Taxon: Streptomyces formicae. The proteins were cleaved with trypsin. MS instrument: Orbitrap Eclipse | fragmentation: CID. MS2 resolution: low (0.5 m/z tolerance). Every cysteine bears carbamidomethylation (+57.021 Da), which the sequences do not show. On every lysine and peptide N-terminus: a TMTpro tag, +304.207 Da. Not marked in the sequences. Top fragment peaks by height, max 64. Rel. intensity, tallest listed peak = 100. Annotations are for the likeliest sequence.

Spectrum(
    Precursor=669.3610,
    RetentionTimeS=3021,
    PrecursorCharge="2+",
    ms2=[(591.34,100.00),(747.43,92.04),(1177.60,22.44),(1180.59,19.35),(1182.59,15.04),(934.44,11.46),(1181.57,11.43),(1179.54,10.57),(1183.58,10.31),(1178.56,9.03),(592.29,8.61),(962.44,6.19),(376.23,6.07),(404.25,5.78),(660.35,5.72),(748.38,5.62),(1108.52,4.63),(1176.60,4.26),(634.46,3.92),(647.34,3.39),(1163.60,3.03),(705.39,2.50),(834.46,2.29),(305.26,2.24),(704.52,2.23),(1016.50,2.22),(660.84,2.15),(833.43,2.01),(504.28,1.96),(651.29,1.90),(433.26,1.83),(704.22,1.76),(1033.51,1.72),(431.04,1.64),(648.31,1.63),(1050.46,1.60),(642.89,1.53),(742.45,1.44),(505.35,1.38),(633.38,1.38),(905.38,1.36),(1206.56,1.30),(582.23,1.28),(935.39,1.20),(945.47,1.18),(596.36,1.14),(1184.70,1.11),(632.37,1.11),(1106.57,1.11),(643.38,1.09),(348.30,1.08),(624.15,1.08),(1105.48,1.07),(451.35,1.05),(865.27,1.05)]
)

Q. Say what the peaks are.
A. {"591.34": "y5", "834.46": "y8", "962.44": "y10", "632.37": "b5", "747.43": "b6", "1016.50": "b9", "1163.60": "b10", "305.26": "y2-NH3", "660.35": "prec-H2O^2", "592.29": "y5 13C", "748.38": "b6 13C"}

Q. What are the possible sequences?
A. AGAGADPTAFR 99%

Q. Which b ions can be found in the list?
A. b5, b6, b9 and b10.

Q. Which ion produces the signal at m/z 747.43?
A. mz=747.43; ion=b6; description=the first 6 residues (AGAGAD), charge 1+

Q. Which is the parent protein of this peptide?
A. Secreted protein (KY5_6564, A0A291QJ30), residues 74 to 84.